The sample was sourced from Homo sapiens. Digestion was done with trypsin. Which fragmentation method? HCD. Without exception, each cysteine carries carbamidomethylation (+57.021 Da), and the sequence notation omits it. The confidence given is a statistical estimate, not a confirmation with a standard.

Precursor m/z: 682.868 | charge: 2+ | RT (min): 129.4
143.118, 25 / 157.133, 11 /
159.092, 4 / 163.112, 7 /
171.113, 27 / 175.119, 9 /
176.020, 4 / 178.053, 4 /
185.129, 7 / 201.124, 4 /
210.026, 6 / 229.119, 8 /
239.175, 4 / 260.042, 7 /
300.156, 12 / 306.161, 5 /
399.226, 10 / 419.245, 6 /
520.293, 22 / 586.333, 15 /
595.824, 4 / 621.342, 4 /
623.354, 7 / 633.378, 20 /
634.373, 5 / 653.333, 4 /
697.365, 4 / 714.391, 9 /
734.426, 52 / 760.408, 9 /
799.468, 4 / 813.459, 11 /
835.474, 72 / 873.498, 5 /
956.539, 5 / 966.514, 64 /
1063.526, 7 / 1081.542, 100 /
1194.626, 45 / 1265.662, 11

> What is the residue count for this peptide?
It contains 12 residues.

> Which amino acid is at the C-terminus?
R (arginine).

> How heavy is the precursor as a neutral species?
The neutral mass is 1363.721 Da, from (m/z − 1.00728) × 2.

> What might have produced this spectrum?
VALDMTTLTIMR
Confidence in the match: 99%

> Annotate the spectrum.
175.119 y(1)+, 306.161 y(2)+, 419.245 y(3)+, 520.293 y(4)+, 633.378 y(5)+, 734.426 y(6)+, 835.474 y(7)+, 966.514 y(8)+, 1081.542 y(9)+, 1194.626 y(10)+, 1265.662 y(11)+, 171.113 b(2)+, 399.226 b(4)+, 1063.526 y(9)-H2O+, 143.118 a(2)+, 157.133 internal AL-CO, 185.129 internal AL, 201.124 internal LD-CO, 229.119 internal LD, 300.156 internal ALD

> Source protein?
26S proteasome regulatory subunit 10B (PSMC6, P62333), residues 98 to 109.

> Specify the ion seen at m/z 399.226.
m/z 399.226 is labelled b(4)+, which refers to the first 4 residues (VALD), charge 1+.